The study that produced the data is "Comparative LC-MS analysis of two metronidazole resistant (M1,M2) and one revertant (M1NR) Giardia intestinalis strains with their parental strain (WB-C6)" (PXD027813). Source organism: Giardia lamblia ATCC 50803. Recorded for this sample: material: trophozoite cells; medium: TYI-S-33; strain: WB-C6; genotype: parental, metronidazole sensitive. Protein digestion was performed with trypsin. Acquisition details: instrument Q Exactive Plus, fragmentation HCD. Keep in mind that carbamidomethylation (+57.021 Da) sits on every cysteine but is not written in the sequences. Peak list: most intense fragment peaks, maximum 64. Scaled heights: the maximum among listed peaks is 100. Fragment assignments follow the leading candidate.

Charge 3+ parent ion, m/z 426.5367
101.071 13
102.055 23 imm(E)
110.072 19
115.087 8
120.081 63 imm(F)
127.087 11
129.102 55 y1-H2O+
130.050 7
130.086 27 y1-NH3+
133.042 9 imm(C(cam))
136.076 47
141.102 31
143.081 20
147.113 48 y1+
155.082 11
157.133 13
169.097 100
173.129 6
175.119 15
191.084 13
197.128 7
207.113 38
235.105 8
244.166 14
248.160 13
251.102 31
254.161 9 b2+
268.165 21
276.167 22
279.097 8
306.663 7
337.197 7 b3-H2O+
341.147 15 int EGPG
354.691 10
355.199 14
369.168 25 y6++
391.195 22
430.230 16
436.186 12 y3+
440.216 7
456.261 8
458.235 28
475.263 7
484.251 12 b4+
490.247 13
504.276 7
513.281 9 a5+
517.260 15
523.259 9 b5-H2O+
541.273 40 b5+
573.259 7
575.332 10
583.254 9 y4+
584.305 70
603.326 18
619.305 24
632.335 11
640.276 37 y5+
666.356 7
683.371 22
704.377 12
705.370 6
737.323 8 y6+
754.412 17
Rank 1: RPTEGPGFCEK 99%
PTMs: only the fixed ones
Molecular formula: C54H84N16O18S
Mass error: +1.0 ppm
Taxon: Giardia intestinalis
Measured neutral mass: 1276.588 Da
Residues whose order the peaks leave open: R1-P2, T3-E4, C9-E10